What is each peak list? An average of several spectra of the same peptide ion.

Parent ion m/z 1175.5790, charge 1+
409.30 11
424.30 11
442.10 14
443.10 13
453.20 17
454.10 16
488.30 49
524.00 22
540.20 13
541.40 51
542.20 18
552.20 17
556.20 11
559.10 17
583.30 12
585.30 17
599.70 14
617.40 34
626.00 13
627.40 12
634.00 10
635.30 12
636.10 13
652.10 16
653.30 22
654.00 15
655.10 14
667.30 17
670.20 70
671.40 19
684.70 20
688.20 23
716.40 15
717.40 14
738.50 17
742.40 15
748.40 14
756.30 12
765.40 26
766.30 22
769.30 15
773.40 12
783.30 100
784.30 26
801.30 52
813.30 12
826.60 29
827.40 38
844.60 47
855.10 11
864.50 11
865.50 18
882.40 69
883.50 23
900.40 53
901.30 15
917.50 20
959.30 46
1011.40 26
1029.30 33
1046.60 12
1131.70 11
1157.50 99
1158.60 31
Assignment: SEDQVELVEK
Match probability: 99%
Mods: none | Calculated mass: 1174.5717 Da | Share of listed intensity explained: 57% | Residues the ladder does not order: S1-E2
What each peak is: 488.30 [y4], 541.40 [b5-18], 559.10 [b5], 617.40 [y5], 670.20 [b6-18], 688.20 [b6], 716.40 [y6], 773.40 [a7], 783.30 [b7-18], 784.30 [b7-18 M+1], 801.30 [b7], 827.40 [y7-17], 844.60 [y7], 882.40 [b8-18], 883.50 [b8-18 M+1], 900.40 [b8], 901.30 [b8 M+1], 959.30 [y8], 1011.40 [b9-18], 1029.30 [b9], 1157.50 [prec-18]

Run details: Sample source (organism): Escherichia coli. The fragmentation method was CID. Fragment m/z values are accurate only to about 0.5.